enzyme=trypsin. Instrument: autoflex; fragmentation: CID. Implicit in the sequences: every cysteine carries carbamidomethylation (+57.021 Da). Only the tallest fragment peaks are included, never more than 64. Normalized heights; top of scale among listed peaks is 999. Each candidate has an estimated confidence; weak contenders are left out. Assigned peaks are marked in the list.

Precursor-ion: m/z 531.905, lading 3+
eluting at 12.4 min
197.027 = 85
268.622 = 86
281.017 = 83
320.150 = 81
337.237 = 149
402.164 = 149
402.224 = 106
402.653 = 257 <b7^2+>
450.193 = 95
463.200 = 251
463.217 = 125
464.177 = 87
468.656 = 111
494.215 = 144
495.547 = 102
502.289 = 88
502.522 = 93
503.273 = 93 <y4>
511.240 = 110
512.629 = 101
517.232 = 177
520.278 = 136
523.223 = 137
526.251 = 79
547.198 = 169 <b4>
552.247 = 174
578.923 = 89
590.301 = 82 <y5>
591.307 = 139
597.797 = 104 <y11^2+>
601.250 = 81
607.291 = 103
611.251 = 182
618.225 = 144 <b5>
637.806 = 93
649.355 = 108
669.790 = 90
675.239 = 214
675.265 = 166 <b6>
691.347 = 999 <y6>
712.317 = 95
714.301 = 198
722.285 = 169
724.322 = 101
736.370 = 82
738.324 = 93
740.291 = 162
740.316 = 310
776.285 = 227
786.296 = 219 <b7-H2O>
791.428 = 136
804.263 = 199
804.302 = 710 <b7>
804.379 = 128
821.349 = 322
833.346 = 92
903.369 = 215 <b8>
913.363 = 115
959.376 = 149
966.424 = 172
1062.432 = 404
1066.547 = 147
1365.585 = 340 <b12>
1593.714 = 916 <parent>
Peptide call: M[+15.9949]DHFAGEVTSHHPL
ID confidence: high, 98%
Alternatives: nothing close
Elemental formula: C69H100N20O22S
Calculated monoisotopic mass: 1592.7042 Da
Intensity explained: 38%
Bond coverage: 9 of 13
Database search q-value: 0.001